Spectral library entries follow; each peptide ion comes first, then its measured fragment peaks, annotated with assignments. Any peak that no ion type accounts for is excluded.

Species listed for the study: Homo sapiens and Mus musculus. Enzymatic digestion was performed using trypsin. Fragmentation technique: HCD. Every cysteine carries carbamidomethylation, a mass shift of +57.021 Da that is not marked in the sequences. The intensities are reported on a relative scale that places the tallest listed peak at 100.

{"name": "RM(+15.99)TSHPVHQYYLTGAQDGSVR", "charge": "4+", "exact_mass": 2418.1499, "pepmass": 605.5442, "peaks": [[110.072, 19, "imm(H)"], [129.065, 7, "GA internal"], [136.075, 79, "imm(Y)"], [159.076, 12, "TG internal"], [175.119, 22, "y1"], [274.188, 7, "y2"], [322.161, 18, "y6-H2O²⁺"], [331.166, 8, "y6²⁺"], [364.179, 35, "b9³⁺"], [366.681, 7, "y7²⁺"], [418.241, 70, "y4"], [418.532, 43, "b10³⁺"], [472.890, 25, "b11³⁺"], [481.736, 27, "b8²⁺"], [533.267, 79, "y5"], [545.764, 72, "b9²⁺"], [565.277, 8, "y15³⁺"], [601.294, 7, "prec-NH3⁴⁺"], [627.296, 100, "b10²⁺"], [629.282, 34, "b5"], [644.300, 25, "y6-NH3"], [661.322, 64, "y6"], [708.827, 84, "b11²⁺"], [732.363, 18, "y7"], [765.366, 33, "b12²⁺"], [789.385, 69, "y8"], [806.885, 12, "b13-H2O²⁺"], [807.393, 18, "b7-H2O"], [815.900, 8, "b13²⁺"], [825.403, 23, "b7"], [835.397, 14, "b14-H2O²⁺"], [844.405, 22, "b14²⁺"], [873.410, 7, "y9-NH3"], [890.431, 52, "y9"], [962.471, 10, "b8"], [1003.508, 7, "y10"]]}
Assignment confidence: 99%